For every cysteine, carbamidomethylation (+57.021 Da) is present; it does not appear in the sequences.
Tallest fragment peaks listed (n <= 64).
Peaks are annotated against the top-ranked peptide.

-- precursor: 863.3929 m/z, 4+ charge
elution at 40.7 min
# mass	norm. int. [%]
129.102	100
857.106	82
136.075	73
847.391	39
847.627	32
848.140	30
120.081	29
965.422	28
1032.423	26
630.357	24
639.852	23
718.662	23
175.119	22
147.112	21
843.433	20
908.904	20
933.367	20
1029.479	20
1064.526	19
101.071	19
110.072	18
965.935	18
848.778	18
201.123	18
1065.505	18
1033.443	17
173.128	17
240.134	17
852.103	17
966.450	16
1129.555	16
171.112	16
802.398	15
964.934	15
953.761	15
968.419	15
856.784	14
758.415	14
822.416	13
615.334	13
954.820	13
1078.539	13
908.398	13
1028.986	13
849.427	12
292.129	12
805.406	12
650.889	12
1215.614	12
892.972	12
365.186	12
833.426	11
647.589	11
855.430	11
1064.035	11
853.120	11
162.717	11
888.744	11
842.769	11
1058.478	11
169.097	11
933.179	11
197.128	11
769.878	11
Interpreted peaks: 147.112 = y1 | 365.186 = y3 | 968.419 = y8 | 908.398 = y15(2+) | 964.934 = y16(2+) | 1028.986 = y17(2+) | 1064.526 = y18(2+) | 933.367 = b7 | 1032.423 = b8 | 1029.479 = b25(3+) | 1058.478 = b26(3+) | 129.102 = y1-H2O | 847.391 = prec-CH4SO(4+) | 101.071 = Imm-Q | 136.075 = Imm-Y | 908.904 = y15(2+) M+1
Proposed sequence: (ac)-M(ox)DDREDLVYQAKLAEQAERYDEMVESMK
Confidence: 90%
Next best: none
Elemental formula: C144H228N38O54S3
Calculated monoisotopic mass: 3449.5425 Da
Mass error: -0.0 ppm
Bond coverage: 10 of 27
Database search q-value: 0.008
Source protein: 14-3-3 protein epsilon (YWHAE, P62258)

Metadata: Species: Homo sapiens. Digested with trypsin. Mass spectrometer Orbitrap Exploris 240, fragmentation HCD.